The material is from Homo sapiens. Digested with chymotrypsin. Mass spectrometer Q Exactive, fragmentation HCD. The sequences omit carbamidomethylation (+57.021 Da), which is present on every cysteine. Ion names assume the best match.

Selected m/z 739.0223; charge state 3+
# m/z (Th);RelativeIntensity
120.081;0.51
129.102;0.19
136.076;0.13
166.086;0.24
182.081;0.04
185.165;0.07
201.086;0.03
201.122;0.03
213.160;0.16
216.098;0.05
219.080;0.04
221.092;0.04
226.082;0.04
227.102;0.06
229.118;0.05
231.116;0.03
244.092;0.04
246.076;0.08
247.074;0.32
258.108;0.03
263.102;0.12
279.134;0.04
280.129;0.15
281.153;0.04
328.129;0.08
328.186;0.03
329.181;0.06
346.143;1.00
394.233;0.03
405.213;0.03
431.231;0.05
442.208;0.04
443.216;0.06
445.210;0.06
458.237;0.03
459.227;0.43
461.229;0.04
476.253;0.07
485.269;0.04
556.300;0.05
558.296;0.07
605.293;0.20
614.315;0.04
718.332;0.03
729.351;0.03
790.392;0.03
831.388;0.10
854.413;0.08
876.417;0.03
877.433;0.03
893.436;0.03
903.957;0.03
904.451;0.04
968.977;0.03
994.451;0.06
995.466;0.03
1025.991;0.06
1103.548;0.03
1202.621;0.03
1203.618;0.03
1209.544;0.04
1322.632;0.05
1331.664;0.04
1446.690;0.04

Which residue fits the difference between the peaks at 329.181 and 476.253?
The gap equals 147.072 and corresponds to phenylalanine (F), which has a residue mass of 147.068.

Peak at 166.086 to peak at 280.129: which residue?
The gap comes to 114.043. The residue that fits is asparagine (N), residue mass 114.043.

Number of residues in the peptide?
The peptide is 18 residues long.

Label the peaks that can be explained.
166.086 (y1), 280.129 (y2), 893.436 (y7), 201.086 (b2), 329.181 (b3), 476.253 (b4), 605.293 (b5), 831.388 (b7), 994.451 (b8), 1209.544 (b10), 1322.632 (b11), 854.413 (b14^2+), 903.957 (b15^2+), 263.102 (y2-NH3), 876.417 (y7-NH3), 458.237 (b4-H2O), 459.227 (b4-NH3), 201.122 (internal-EV-CO), 216.098 (internal-SQ), 226.082 (internal-EN-H2O), 227.102 (internal-EP), 229.118 (internal-EV), 244.092 (internal-EN), 258.108 (internal-QE), 405.213 (internal-EKF), 485.269 (internal-KQEV), 120.081 (immonium F), 136.076 (immonium Y), 904.451 (b15^2+ isotope)

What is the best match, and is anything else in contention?
AEKFEPEYSQIKQEVENF (0.99)

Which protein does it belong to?
La-related protein 1 (LARP1, Q6PKG0), residues 692 to 709.

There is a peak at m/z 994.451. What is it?
The identity of the m/z 994.451 peak is b8: the first 8 residues (AEKFEPEY), charge 1+.

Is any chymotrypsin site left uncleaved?
No cut occurred after F4 and Y8, so the count is 2.